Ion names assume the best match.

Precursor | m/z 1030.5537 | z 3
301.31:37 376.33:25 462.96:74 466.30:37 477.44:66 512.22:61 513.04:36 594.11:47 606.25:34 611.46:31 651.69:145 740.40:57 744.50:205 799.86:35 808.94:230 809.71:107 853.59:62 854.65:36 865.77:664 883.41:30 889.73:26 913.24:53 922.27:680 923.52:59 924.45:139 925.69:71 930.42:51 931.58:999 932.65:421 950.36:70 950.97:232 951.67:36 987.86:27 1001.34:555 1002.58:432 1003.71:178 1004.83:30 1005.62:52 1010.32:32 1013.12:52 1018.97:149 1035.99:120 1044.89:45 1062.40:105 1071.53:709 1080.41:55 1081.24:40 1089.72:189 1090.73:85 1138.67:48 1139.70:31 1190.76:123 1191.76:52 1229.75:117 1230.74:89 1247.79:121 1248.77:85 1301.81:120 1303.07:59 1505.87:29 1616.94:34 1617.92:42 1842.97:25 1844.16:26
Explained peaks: b1 (301.31), y1 (376.33), y6²⁺ (466.30), y2 (477.44), b5 (611.46), b11²⁺ (651.69), b6 (740.40), b12²⁺ (744.50), b13²⁺ (808.94), b7 (853.59), b7 isotope (854.65), b14²⁺ (865.77), b15-H2O²⁺ (913.24), b15²⁺ (922.27), y6 (931.58), y6 isotope (932.65), b16²⁺ (950.97), b17²⁺ (1001.34), b9-H2O (1005.62), b18²⁺ (1044.89), b19-H2O²⁺ (1071.53), b19²⁺ (1080.41), y8 (1089.72), y8 isotope (1090.73), b10 (1138.67), b10 isotope (1139.70), y9 (1190.76), y9 isotope (1191.76), y10-H2O (1229.75), y10 (1247.79), y10 isotope (1248.77), b11 (1301.81), b13 (1616.94), b13 isotope (1617.92), b15 (1842.97), b15 isotope (1844.16)
Matches:
  (tmt)-APGGVELAVDYWELIGTSAPDLETK(tmt) - 99%
Share of listed intensity explained: 75%
Bond coverage: 16 of 24
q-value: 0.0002

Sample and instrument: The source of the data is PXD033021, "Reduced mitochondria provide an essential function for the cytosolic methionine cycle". The sample analysed here came from Paratrimastix pyriformis. Experimental condition: material: cells; tmt channels: differential centrifugation subcellular fractions (LOPIT). Digestion protease: trypsin. Data were collected with CID fragmentation on Orbitrap Fusion. Low-resolution MS/MS; allow 0.5 m/z on fragment masses.